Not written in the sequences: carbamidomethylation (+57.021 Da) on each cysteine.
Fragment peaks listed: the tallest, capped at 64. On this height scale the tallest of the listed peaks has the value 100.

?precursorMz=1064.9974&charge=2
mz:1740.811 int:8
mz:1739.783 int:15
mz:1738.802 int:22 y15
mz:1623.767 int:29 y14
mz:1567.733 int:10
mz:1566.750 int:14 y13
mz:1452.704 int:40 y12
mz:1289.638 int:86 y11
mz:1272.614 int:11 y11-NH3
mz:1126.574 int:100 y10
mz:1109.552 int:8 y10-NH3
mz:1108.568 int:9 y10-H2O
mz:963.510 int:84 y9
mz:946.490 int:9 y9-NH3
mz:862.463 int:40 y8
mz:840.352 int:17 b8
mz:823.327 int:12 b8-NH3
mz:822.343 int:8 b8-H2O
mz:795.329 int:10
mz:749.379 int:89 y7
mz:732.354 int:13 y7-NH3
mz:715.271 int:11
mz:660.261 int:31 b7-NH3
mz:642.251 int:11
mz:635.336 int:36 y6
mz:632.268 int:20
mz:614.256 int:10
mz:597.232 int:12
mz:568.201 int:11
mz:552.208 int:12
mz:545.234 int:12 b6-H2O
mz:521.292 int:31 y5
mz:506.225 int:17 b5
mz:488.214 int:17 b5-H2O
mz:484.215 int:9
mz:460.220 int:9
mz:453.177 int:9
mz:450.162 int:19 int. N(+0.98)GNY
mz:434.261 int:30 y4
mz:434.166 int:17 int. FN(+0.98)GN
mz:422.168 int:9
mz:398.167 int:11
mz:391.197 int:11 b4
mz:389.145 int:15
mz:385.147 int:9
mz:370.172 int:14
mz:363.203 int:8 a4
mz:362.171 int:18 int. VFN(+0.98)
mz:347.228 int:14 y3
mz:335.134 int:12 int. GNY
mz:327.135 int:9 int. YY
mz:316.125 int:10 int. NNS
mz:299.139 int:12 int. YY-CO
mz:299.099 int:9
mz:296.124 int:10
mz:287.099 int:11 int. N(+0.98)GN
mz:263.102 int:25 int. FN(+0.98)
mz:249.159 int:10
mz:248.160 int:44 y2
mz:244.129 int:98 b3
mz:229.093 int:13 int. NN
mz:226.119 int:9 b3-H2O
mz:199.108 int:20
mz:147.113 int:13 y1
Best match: SGVFN(+0.98)GNYYYTINNSSVTK
Confidence: firm
Not ruled out: -
Modifications: deamidation on N5 | Chemical formula: C95H137N23O33 | Calculated mass: 2127.9749 Da | Precursor error: +2.5 ppm | Share of listed intensity explained: 81% | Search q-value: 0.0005 | Observed mass: 2127.980 Da

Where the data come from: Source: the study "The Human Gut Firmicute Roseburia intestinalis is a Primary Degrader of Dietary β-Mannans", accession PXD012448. The sample originates from Roseburia intestinalis L1-82. Experimental condition: strain: L1-82; genome: PRJNA30005; medium: YCFA with 0.5% acetylated galactoglucomannan; time: mid-exponential phase. Digestion protease: trypsin. Peptides were fragmented with HCD and the spectra were recorded on Q Exactive.